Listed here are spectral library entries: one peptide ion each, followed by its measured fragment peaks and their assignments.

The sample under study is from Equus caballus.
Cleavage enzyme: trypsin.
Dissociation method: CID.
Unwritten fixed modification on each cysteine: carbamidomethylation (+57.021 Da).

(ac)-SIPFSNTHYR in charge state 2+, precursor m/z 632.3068
x=58.0643 y=2
x=70.0646 y=37 "P immonium"
x=72.0776 y=3
x=84.0454 y=3
x=86.0958 y=67 "L/I immonium"
x=110.0705 y=5 "H immonium"
x=129.1002 y=8
x=130.0637 y=4
x=145.0484 y=2
x=169.1343 y=5
x=169.1697 y=2
x=175.1180 y=4 "y1"
x=176.1132 y=4
x=212.1175 y=4
x=217.1310 y=11 "internal PF-CO"
x=225.1223 y=12 "b2-H2O"
x=225.8857 y=2
x=229.3535 y=2
x=243.1317 y=3 "b2"
x=245.1276 y=3 "internal PF"
x=246.1361 y=5
x=286.1781 y=2
x=336.6629 y=2 "y5-H2O++"
x=340.1921 y=7 "b3"
x=350.1765 y=3
x=358.2111 y=4 "internal IPF"
x=360.1575 y=3
x=392.3149 y=3
x=409.1913 y=3
x=424.2508 y=3
x=446.1996 y=2 "internal PFSN"
x=462.7154 y=5 "y7++"
x=502.7329 y=4 "y8-NH3++"
x=505.4291 y=2
x=511.2437 y=100 "y8++"
x=511.5031 y=3
x=511.8447 y=2
x=511.9303 y=2
x=540.5987 y=2
x=551.2663 y=2
x=567.7801 y=5 "y9++"
x=576.2859 y=4 "y4"
x=614.2904 y=8
x=615.3165 y=4
x=623.7971 y=6 "precursor-NH3++"
x=624.2911 y=2
x=627.2721 y=2
x=657.3167 y=2
x=667.2963 y=3
x=690.3395 y=3 "y5"
x=712.8743 y=8
x=713.3682 y=9
x=777.3563 y=16 "y6"
x=793.8452 y=2
x=799.3295 y=3
x=838.3615 y=4
x=924.4355 y=6 "y7"
x=927.4551 y=2
x=938.4938 y=3
x=1021.4802 y=29 "y8"
x=1044.4822 y=2
x=1050.0416 y=2
x=1103.3521 y=2
x=1227.2233 y=4
Conf.: secure, 99%

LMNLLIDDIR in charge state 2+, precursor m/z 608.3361
x=70.0647 y=54
x=86.0953 y=90 "L/I immonium"
x=87.1021 y=28
x=101.0690 y=43
x=149.0754 y=13
x=169.1338 y=63
x=176.1245 y=15
x=177.1078 y=11
x=185.0899 y=11
x=195.0514 y=13
x=217.1349 y=100 "a2"
x=227.1698 y=28
x=231.1089 y=28
x=242.1459 y=12
x=245.1277 y=78 "b2"
x=249.7416 y=18
x=267.1094 y=21
x=313.1776 y=16
x=331.1168 y=32
x=351.1264 y=32
x=358.1562 y=13
x=359.1720 y=36 "b3"
x=387.1674 y=15
x=439.1862 y=17
x=440.1289 y=57
x=450.8225 y=21
x=455.3618 y=11
x=459.2047 y=16
x=473.2572 y=17
x=486.2386 y=26
x=518.2501 y=42 "y4"
x=519.2646 y=14
x=527.6158 y=16
x=559.8004 y=31
x=561.2483 y=30
x=575.3617 y=16
x=585.3365 y=19 "b5"
x=592.7939 y=18
x=593.6108 y=41
x=631.3359 y=34 "y5"
x=632.5872 y=16
x=639.3420 y=15
x=664.3577 y=14
x=666.3819 y=24
x=670.4204 y=19
x=671.8080 y=21
x=683.3433 y=13
x=744.3298 y=17
x=744.4179 y=15 "y6"
x=745.7072 y=14
x=765.8695 y=17
x=778.3092 y=13
x=779.9161 y=31
x=789.8909 y=18
x=790.4001 y=56
x=791.2708 y=12
x=802.8755 y=12
x=808.4409 y=11
x=838.9495 y=15
x=852.4250 y=17
x=857.5251 y=15
x=971.5349 y=26 "y8"
x=973.3152 y=15
x=1102.5758 y=29 "y9"
Conf.: secure, 99%

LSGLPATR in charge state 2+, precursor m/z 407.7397
x=60.0416 y=1
x=60.0550 y=1
x=70.0645 y=8 "P immonium"
x=86.0955 y=100 "L/I immonium"
x=87.1017 y=2
x=128.1104 y=3
x=129.1029 y=1
x=144.1210 y=3
x=155.1152 y=2
x=173.1272 y=21 "a2"
x=175.1192 y=4 "y1"
x=176.1262 y=1
x=183.1109 y=3 "b2-H2O"
x=186.1222 y=2
x=201.1223 y=36 "b2"
x=201.9770 y=1
x=222.6272 y=3 "y4++"
x=240.1325 y=9 "b3-H2O"
x=242.1439 y=1
x=243.1705 y=4
x=258.1458 y=22 "b3"
x=258.9272 y=1
x=265.1420 y=2
x=270.1418 y=5 "internal PAT"
x=276.1674 y=1 "y2"
x=298.2043 y=1
x=343.2302 y=26 "a4"
x=343.6155 y=2
x=347.1998 y=2 "y3"
x=347.7932 y=2
x=347.8570 y=2
x=353.1665 y=2
x=356.1898 y=1
x=366.8431 y=2
x=369.9825 y=1
x=371.2263 y=14 "b4"
x=372.2353 y=4
x=397.1783 y=9
x=398.6162 y=3
x=398.7306 y=4 "precursor-H2O++"
x=405.2600 y=1
x=426.6878 y=1
x=444.2522 y=60 "y4"
x=444.3148 y=2
x=444.3586 y=2
x=445.5614 y=1
x=485.3106 y=1
x=519.2906 y=1
x=545.2716 y=3
x=614.3583 y=25 "y6"
x=614.7110 y=2
x=615.1664 y=2
x=615.4235 y=1
x=683.3784 y=2 "y7-H2O"
x=701.3895 y=19 "y7"
x=702.8319 y=1
x=711.3630 y=3
x=712.7282 y=2
x=1284.5153 y=5
Conf.: secure, 99%

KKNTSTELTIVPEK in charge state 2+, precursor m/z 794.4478
x=72.0798 y=11 "V immonium"
x=84.0800 y=17 "K-NH3 immonium"
x=129.1007 y=17 "y1-H2O"
x=147.1078 y=20
x=169.1705 y=7
x=198.0874 y=5
x=199.1041 y=12 "internal PE-CO"
x=199.2163 y=11
x=209.1924 y=4
x=227.1011 y=18 "internal PE"
x=229.1597 y=6
x=239.1910 y=8 "b2-H2O"
x=257.1949 y=5 "b2"
x=257.3501 y=7
x=258.1443 y=23 "y2-H2O"
x=276.1507 y=11 "y2"
x=337.1872 y=5
x=349.1810 y=4
x=373.2050 y=100 "y3"
x=374.0731 y=15
x=374.2034 y=7
x=438.9982 y=25
x=472.2727 y=5 "y4"
x=502.2806 y=10 "b9++"
x=515.2075 y=4
x=533.2758 y=4
x=608.3414 y=10 "b11++"
x=626.8065 y=6
x=628.2977 y=4
x=672.7847 y=6
x=673.4037 y=4
x=705.7485 y=6
x=722.6885 y=5
x=729.3191 y=5
x=730.3929 y=23 "y13++"
x=730.9064 y=23
x=740.7245 y=8
x=768.6700 y=22
x=768.9097 y=10
x=773.3353 y=9
x=785.9230 y=21 "precursor-NH3++"
x=786.5237 y=4
x=790.4057 y=6
x=791.3194 y=7
x=796.3929 y=5
x=796.5294 y=16
x=796.6957 y=7
x=796.9138 y=4
x=800.6317 y=8
x=814.3575 y=8
x=869.2578 y=4
x=920.5146 y=13
x=932.2439 y=6
x=1098.5970 y=10 "b10-H2O"
x=1116.6089 y=28 "b10"
x=1117.1992 y=4
x=1154.6570 y=6
x=1198.8710 y=6
x=1215.6879 y=23 "b11"
x=1215.7440 y=6
x=1217.6488 y=9 "y11"
x=1219.6638 y=4
x=1332.6871 y=9
x=1459.7999 y=10 "y13"
Conf.: secure, 99%